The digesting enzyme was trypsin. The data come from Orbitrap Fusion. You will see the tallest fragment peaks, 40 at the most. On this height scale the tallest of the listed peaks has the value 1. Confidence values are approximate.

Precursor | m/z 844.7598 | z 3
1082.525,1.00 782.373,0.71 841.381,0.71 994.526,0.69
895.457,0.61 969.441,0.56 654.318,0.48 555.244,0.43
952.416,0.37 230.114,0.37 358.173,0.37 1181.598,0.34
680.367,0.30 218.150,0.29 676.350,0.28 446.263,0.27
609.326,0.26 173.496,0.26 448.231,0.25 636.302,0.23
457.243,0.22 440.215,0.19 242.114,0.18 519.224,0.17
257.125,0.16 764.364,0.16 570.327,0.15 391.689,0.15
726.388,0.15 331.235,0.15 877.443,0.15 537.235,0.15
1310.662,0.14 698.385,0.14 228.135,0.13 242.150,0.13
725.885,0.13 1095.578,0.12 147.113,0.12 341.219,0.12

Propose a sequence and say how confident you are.
PGSPTDVQLVTQQVIQC[Carboxymethyl]AYDIAK (0.99)

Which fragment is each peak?
147.11 y1
218.15 y2
228.14 int. VQ
230.11 int. TQ
242.11 b3
242.15 int. QL
257.13 int. QQ
331.24 y3
341.22 int. VQL
358.17 int. TQQ
440.22 b5
446.26 y4
457.24 int. VTQQ
537.24 b6-H2O
555.24 b6
609.33 y5
636.30 b7-H2O
654.32 b7
680.37 y6
764.36 b8-H2O
782.37 b8
841.38 y7
877.44 b9-H2O
895.46 b9
952.42 y8-NH3
969.44 y8
994.53 b10
1082.53 y9
1095.58 b11
1181.60 y10

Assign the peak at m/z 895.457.
The peak at m/z 895.457 is assigned to b9, which represents the first 9 residues (PGSPTDVQL), charge 1+.

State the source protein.
ARF GTPase-activating protein GIT2 (GIT2, Q14161), residues 722 to 744.

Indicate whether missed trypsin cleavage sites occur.
No.

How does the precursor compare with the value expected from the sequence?
theoretical_mz=844.7599; error=-0.1 ppm.